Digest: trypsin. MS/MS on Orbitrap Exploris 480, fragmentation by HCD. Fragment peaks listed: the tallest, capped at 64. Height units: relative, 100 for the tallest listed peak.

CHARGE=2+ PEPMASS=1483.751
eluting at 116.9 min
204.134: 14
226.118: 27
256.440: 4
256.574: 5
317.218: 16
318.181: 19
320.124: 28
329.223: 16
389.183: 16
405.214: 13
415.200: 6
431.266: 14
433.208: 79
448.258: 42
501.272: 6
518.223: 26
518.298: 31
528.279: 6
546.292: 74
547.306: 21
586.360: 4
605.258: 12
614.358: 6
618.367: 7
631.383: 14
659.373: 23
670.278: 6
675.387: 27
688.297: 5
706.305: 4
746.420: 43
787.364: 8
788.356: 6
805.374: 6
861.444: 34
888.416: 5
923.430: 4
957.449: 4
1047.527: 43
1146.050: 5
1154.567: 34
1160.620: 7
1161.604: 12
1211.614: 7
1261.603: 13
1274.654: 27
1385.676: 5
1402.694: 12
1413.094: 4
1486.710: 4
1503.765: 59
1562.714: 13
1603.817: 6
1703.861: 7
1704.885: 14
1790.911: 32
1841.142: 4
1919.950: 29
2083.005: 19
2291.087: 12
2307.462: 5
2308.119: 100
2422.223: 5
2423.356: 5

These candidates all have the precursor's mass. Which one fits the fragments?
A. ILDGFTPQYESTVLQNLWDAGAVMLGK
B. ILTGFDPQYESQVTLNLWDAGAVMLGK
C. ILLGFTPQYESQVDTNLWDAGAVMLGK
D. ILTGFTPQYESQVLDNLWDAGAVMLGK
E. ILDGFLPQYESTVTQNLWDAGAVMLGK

E, ILDGFLPQYESTVTQNLWDAGAVMLGK. Counting the matched b and y ions gives 13 for A, 11 for B, 11 for C, 11 for D and 20 for E.

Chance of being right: 99%
Fragment assignments: 204.13 is y2+; 317.22 is y3+; 448.26 is y4+; 618.37 is y6+; 675.39 is y7+; 746.42 is y8+; 861.44 is y9+; 1047.53 is y10+; 1160.62 is y11+; 1274.65 is y12+; 1402.69 is y13+; 1503.77 is y14+; 1703.86 is y16+; 1790.91 is y17+; 2083.01 is y19+; 2308.12 is y21+; 1154.57 is y21++; 546.29 is b5+; 659.37 is b6+; 1919.95 is b17+; 1385.68 is y13-NH3+; 1486.71 is y14-NH3+; 2291.09 is y21-NH3+; 1146.05 is y21-NH3++; 528.28 is b5-H2O+; 518.30 is a5+; 631.38 is a6+; 226.12 is int. PQ; 318.18 is int. GFL; 320.12 is int. DGF; 389.18 is int. PQY; 415.20 is int. LWD; 433.21 is int. LDGF; 518.22 is int. PQYE; 605.26 is int. PQYES; 706.31 is int. PQYEST